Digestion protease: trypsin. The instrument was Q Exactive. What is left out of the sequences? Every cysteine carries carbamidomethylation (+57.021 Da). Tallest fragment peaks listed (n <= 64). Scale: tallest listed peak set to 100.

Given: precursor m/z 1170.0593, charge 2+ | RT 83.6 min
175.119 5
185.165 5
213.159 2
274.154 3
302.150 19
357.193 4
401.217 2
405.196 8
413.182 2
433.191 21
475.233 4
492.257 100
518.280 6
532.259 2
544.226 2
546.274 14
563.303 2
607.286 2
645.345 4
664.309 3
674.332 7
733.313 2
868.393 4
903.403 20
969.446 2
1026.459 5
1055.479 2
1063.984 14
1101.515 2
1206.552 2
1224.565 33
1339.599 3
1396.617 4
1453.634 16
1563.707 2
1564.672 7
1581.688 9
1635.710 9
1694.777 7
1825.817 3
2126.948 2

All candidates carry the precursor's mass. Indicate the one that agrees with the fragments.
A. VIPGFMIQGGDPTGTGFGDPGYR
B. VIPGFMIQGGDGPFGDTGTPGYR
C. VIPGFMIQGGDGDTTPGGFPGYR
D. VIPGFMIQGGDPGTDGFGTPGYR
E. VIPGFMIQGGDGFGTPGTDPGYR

A, i.e. VIPGFMIQGGDPTGTGFGDPGYR. A count of matched b and y ions gives 18 for A, 13 for B, 13 for C, 14 for D and 14 for E.

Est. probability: 99%
Peak labels:
y1: 175.12
y4: 492.26
y5: 607.29
y6: 664.31
y8: 868.39
y9: 969.45
y10: 1026.46
y12: 1224.57
y13: 1339.60
y14: 1396.62
y15: 1453.63
y16: 1581.69
y17: 1694.78
y18: 1825.82
y21: 2126.95
y21^2: 1063.98
b2: 213.16
b6: 645.35
y4-17: 475.23
y12-18: 1206.55
y16-18: 1563.71
y16-17: 1564.67
y21-17^2: 1055.48
a2: 185.17
PGF internal: 302.15
PGFM internal: 433.19
PGFMI internal: 546.27
PGFMIQ internal: 674.33